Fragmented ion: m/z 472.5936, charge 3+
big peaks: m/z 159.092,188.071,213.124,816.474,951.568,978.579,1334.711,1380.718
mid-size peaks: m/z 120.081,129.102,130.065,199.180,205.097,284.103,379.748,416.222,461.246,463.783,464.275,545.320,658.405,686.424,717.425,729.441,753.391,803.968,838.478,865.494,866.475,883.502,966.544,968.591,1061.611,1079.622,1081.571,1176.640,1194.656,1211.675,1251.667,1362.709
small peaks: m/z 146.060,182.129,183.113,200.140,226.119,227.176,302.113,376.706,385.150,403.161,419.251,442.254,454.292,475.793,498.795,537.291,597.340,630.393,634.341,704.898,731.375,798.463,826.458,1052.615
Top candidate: QVKREELITNW
Match probability: 90%
Precursor error: +1.5 ppm | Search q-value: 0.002 | Taxon: Homo sapiens | Precursor neutral mass: 1414.759 Da | Residues whose order the peaks leave open: Q1-L7, T9-N10
Fragment annotation: 159.092 Imm-W; 978.579 b8-H2O; 865.494 b7-H2O; 1194.656 b10-NH3; 1079.622 b9-H2O; 866.475 b7-NH3; 1211.675 b10; 205.097 y1; 753.391 b6-NH3; 883.502 b7; 597.340 b10-H2O++; 200.140 a2; 302.113 y2-NH3; 442.254 b7++; 498.795 b8++; 403.161 y3-NH3; 376.706 b6-H2O++
Looks chimeric with: KSALALRW, 2+, precursor 472.79. Ions: 545.320 y4; 658.405 y5; 729.441 y6; 816.474 y7

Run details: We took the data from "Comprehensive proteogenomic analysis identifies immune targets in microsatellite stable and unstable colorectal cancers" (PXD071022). The sample was sourced from Homo sapiens. No protease was used to prepare these peptides. Instrument: Orbitrap Ascend.